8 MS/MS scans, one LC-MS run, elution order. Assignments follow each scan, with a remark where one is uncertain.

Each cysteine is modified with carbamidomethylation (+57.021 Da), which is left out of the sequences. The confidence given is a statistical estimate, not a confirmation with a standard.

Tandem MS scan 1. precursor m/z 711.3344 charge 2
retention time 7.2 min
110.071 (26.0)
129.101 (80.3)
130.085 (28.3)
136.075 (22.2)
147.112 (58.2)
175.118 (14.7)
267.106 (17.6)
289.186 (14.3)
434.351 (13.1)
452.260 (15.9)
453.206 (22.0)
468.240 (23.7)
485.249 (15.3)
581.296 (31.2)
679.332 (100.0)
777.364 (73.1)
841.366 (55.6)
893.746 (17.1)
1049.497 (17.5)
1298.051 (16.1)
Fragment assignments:
- 147.11: y1 +K
- 468.24: y4 +TGY
- 841.37: y7 +PM(+15.99)E
- 452.26: b4
- 581.30: b5 +E
- 129.10: y1-H2O
- 130.09: y1-NH3
- 777.36: y7-CH4SO
- 679.33: precursor-CH4SO^2
- 453.21: SVHE internal
- 110.07: Imm-H
- 136.08: Imm-Y
Best hit: KSVHEPM(+15.99)ETGYK
Confidence in the match: highly likely, 90%
Could also be: none close
Calculated mass: 1420.6657 Da; Mass error: -8.0 ppm; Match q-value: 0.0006; Source protein: ATP synthase subunit alpha (atpA, Q9K4D5); Residues: 144-155; Order not shown by the fragments: K1-H4, P6-E8, T9-Y11

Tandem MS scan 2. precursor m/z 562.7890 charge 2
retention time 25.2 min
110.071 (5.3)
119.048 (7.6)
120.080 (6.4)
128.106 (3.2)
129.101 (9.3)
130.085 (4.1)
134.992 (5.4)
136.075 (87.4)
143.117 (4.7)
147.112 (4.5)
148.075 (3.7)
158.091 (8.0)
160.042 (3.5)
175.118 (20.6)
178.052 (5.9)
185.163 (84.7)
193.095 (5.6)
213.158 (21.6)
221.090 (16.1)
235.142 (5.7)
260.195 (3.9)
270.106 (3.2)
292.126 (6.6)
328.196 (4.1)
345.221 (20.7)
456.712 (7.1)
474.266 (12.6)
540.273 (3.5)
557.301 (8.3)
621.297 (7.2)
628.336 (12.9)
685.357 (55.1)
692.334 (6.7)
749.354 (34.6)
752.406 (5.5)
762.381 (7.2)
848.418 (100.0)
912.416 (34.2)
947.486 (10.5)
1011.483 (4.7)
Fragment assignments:
- 175.12: y1 +R
- 345.22: y3 +GL
- 474.27: y4 +E
- 621.30: y5 +M(+15.99)
- 692.33: y6 +A
- 749.35: y7 +G
- 912.42: y8 +Y
- 456.71: y8^2
- 1011.48: y9 +V
- 213.16: b2 +IV
- 158.09: y1-NH3
- 328.20: y3-NH3
- 557.30: y5-CH4SO
- 628.34: y6-CH4SO
- 685.36: y7-CH4SO
- 848.42: y8-CH4SO
- 947.49: y9-CH4SO
- 185.16: a2
- 193.10: YG-CO internal
- 221.09: YG internal
- 292.13: YGA internal
- 136.08: Imm-Y
Best hit: IVYGAM(+15.99)EGLR
Confidence in the match: almost certain, 99%
Could also be: none close
Calculated mass: 1123.5696 Da; Mass error: -5.4 ppm; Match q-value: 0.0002; Source protein: Small ribosomal subunit protein uS7 (rspG, Q9L0K4); Residues: 42-51; Order not shown by the fragments: G8-L9

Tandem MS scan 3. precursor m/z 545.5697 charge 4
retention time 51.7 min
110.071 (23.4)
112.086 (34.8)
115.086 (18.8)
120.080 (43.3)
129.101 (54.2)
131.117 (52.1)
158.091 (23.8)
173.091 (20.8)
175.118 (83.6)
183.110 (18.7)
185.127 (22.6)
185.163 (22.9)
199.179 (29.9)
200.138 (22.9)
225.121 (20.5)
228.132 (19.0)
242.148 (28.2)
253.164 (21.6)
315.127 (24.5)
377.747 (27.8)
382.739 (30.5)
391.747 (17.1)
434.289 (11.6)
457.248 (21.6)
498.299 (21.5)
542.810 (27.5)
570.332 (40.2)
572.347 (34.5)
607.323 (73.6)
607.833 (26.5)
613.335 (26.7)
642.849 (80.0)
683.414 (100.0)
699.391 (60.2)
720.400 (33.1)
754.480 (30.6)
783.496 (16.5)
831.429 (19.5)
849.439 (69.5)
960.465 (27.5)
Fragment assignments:
- 175.12: y1 +R
- 542.81: y9^2
- 642.85: y11^2 +AE
- 699.39: y12^2 +I
- 498.30: b4
- 683.41: b6 +GK
- 391.75: b7^2 +V
- 158.09: y1-NH3
- 613.34: y5-NH3
- 382.74: b7-H2O^2
- 199.18: a2
- 315.13: AEN internal
- 457.25: RDGK internal
- 112.09: Imm-R-NH3
Best hit: LLRDGKVIAENLNIEGLRR
Confidence in the match: highly likely, 90%
Could also be: none close
Calculated mass: 2178.2597 Da; Mass error: -4.6 ppm; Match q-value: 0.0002; Source protein: Translation initiation factor IF-2 (infB, Q8CJQ8); Residues: 974-992; Order not shown by the fragments: L1-D4, G5-K6, A9-E10, N11-R18

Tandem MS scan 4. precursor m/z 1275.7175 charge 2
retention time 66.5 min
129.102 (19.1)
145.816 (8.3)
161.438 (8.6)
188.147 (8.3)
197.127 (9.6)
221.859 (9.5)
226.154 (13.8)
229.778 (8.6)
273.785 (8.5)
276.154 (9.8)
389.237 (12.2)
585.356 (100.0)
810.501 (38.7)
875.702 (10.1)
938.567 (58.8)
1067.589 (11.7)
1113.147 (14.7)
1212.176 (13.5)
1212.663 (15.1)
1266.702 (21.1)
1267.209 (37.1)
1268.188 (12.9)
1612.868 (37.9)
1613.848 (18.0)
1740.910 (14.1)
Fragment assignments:
- 276.15: y2 +EK
- 389.24: y3 +L
- 585.36: y5 +PV
- 810.50: y7 +PK
- 938.57: y9 +GA
- 1612.87: b15
- 1740.91: b17 +GA
- 129.10: y1-H2O
- 1266.70: precursor-H2O^2
- 1267.21: precursor-NH3^2
- 197.13: PV internal
- 226.15: PK internal
Best hit: ELTSLGLKEAKDLVDGAPKPVLEK
Confidence in the match: about even, 60%
Could also be: none close

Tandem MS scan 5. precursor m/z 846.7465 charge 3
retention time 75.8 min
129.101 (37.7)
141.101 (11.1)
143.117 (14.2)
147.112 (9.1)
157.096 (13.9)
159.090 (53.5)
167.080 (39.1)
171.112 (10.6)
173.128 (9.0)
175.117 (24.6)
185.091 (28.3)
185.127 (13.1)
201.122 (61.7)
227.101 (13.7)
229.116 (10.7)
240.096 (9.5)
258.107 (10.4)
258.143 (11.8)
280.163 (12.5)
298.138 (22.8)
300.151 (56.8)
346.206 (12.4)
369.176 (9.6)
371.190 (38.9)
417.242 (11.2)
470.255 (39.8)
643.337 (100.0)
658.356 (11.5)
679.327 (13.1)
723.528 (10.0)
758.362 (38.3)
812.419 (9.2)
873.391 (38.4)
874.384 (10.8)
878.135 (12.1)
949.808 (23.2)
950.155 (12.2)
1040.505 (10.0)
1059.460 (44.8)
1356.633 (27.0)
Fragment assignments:
- 147.11: y1 +K
- 346.21: y3 +AQ
- 417.24: y4 +A
- 643.34: y6 +PE
- 758.36: y7 +D
- 873.39: y8 +D
- 1059.46: y9 +W
- 1356.63: y12 +PSL
- 300.15: b3 +ADI
- 371.19: b4 +A
- 470.26: b5 +V
- 129.10: y1-H2O
- 258.14: y2-NH3
- 143.12: AV-CO internal
- 157.10: PS-CO internal
- 167.08: PS-H2O internal
- 171.11: AV internal
- 173.13: SL-CO internal
- 185.09: PS internal
- 185.13: IA internal
- 201.12: SL internal
- 227.10: PE internal
- 229.12: DI internal
- 240.10: EQ-H2O internal
- 258.11: EQ internal
- 298.14: PEA internal
- 369.18: PEAA internal
- 159.09: Imm-W
Best hit: ADIAVLEEQAAAPSLWDDPEAAQK
Confidence in the match: highly likely, 90%
Could also be: none close
Calculated mass: 2537.2286 Da; Mass error: -4.3 ppm; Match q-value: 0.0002; Source protein: Peptide chain release factor 2 (prfB, Q53915); Residues: 31-54; Order not shown by the fragments: A1-I3, L6-A12, P13-L15, P19-E20, A22-Q23

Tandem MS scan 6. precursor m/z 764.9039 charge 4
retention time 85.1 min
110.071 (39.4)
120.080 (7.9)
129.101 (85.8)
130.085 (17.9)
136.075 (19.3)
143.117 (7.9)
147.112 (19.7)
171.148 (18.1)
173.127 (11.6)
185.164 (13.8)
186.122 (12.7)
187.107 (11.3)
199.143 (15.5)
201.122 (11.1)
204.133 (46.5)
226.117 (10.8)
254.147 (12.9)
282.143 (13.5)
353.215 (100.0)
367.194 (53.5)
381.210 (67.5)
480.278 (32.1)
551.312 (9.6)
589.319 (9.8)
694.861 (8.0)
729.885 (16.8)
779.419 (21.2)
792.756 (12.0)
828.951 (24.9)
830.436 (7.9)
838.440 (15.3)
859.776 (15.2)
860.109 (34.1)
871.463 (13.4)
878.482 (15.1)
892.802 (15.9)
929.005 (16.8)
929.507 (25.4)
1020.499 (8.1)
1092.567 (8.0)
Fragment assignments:
- 147.11: y1 +K
- 204.13: y2 +G
- 367.19: y3 +Y
- 551.31: y5 +AL
- 729.89: y13^2
- 779.42: y14^2 +V
- 828.95: y15^2 +V
- 878.48: y16^2 +V
- 929.01: y17^2 +T
- 892.80: y24^3
- 282.14: b3 +(-17.03)-QGL
- 381.21: b4 +V
- 480.28: b5 +V
- 859.78: b24^3
- 129.10: y1-H2O
- 130.09: y1-NH3
- 186.12: y2-H2O
- 187.11: y2-NH3
- 871.46: y8-NH3
- 254.15: a3
- 353.22: a4
- 171.15: VV-CO internal
- 173.13: TV-CO internal
- 199.14: VV internal
- 201.12: TV internal
- 110.07: Imm-H
- 136.08: Imm-Y
- 860.11: b24^3 isotope
- 929.51: y17^2 isotope
Best hit: (-17.03)-QGLVVSDKM(+15.99)DKTVVVAVEDRVTHALYGK
Confidence in the match: highly likely, 90%
Could also be: none close
Calculated mass: 3055.6012 Da; Mass error: -4.8 ppm; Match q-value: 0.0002; Source protein: Small ribosomal subunit protein uS17 (rpsQ, Q9L0D1); Residues: 21-48; Order not shown by the fragments: Q1-L3, S6-K11, A16-H23

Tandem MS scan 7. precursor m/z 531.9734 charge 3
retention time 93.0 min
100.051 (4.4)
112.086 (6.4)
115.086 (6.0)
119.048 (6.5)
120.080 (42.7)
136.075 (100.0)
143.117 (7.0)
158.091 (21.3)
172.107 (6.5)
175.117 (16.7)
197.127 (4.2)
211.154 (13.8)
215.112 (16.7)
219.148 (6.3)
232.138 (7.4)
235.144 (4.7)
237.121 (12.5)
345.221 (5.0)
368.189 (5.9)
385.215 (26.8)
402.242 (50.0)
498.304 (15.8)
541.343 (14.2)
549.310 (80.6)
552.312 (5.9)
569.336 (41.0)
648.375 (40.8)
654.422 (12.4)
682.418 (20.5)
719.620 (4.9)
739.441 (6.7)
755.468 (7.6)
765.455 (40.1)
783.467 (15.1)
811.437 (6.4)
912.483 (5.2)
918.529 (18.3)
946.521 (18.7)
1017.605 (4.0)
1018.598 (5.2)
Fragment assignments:
- 175.12: y1 +R
- 232.14: y2 +G
- 345.22: y3 +I
- 402.24: y4 +G
- 549.31: y5 +F
- 648.38: y6 +V
- 811.44: y7 +Y
- 912.48: y8 +T
- 385.22: b3 +RVE
- 498.30: b4 +I
- 569.34: b5 +A
- 682.42: b6 +L
- 783.47: b7 +T
- 946.52: b8 +Y
- 158.09: y1-NH3
- 215.11: y2-NH3
- 120.08: b2-NH3^2
- 368.19: b3-NH3
- 552.31: b5-NH3
- 765.46: b7-H2O
- 541.34: a5
- 654.42: a6
- 755.47: a7
- 918.53: a8
- 112.09: Imm-R-NH3
- 136.08: Imm-Y
Best hit: RVEIALTYVFGIGR
Confidence in the match: almost certain, 99%
Could also be: none close
Calculated mass: 1592.9039 Da; Mass error: -3.4 ppm; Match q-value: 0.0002; Source protein: Small ribosomal subunit protein uS13 (rpsM, O86773); Residues: 14-27; Order not shown by the fragments: R1-E3

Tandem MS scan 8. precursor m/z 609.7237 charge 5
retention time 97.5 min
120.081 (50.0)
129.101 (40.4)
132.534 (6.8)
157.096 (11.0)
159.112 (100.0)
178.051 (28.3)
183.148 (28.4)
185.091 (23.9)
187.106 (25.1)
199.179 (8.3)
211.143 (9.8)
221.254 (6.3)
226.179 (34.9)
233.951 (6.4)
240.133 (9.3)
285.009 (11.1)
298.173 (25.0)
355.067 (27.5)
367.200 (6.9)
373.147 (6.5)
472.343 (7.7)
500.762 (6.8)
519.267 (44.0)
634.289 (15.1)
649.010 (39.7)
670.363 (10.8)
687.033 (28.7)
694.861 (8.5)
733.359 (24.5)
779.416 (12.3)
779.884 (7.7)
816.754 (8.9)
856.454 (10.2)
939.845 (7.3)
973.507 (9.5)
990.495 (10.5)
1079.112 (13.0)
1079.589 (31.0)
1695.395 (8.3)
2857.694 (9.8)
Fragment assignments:
- 519.27: y4
- 634.29: y5 +D
- 733.36: y6 +V
- 990.50: y8 +EK
- 694.86: y13^2
- 649.01: y18^3
- 816.75: y22^3
- 187.11: b2 +SV
- 159.11: a2
- 157.10: SP-CO internal
- 183.15: PL-CO internal
- 185.09: SP internal
- 211.14: PL internal
- 298.17: SPL internal
- 120.08: Imm-F
Best hit: SVSPLIENFLSVVRDGGGKVEKVDTWGR
Confidence in the match: highly likely, 90%
Could also be: none close
Calculated mass: 3043.6091 Da; Mass error: -8.8 ppm; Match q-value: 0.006; Source protein: Small ribosomal subunit protein bS6 (rpsF, Q9X8U2); Residues: 18-45; Order not shown by the fragments: S1-V2, S3-I6, E7-L10, S11-D15, G16-V20, E21-K22, T25-R28

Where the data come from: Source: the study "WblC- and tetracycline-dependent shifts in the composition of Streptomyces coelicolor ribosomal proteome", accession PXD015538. The analysed material came from Streptomyces coelicolor A3(2). YEME cultures treated with 0.25 µg/ml tetracycline for 2 h; 70S ribosomes purified by sucrose gradient, urea denatured, reduced, alkylated, trypsin digested, C18 cleaned; nanoLC C18 100 min gradient, Q Exactive HCD, label-free quantification in MaxQuant. Sample details: strain: A3(2); material: 70S ribosome fraction; genotype: wild type; treatment: untreated. Protease used: trypsin. The spectra come from Q Exactive, and fragmentation was by HCD.